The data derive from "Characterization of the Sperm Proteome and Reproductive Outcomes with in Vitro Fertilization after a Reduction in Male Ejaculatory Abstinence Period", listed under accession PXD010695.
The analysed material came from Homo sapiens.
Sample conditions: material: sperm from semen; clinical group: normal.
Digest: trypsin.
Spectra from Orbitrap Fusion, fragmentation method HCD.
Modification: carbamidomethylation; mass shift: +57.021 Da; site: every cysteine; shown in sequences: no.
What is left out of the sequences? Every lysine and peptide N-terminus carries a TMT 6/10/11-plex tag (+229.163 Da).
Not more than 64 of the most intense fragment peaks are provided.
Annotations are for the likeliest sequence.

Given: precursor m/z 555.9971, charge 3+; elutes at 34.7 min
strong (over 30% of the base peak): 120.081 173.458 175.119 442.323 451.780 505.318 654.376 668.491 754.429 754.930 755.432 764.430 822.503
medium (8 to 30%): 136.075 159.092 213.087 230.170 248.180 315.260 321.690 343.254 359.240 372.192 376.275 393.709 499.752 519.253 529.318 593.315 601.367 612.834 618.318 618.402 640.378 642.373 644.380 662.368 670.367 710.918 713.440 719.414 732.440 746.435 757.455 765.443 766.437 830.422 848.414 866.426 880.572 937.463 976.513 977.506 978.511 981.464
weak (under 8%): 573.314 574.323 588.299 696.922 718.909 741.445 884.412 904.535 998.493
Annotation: 175.119 -> y1, 359.240 -> y3, 601.367 -> y5, 764.430 -> y6, 998.493 -> y8, 499.752 -> y8^2, 612.834 -> y10^2, 662.368 -> y11^2, 343.254 -> b1, 442.323 -> b2, 668.491 -> b4, 884.412 -> y7-NH3, 981.464 -> y8-NH3, 315.260 -> a1, 136.075 -> imm. Y, 230.170 -> whole tag
Sequences that fit:
  IVILPDYLEIAR, carrying a sodium ion in place of a proton (+21.982 Da) at an undetermined site: probable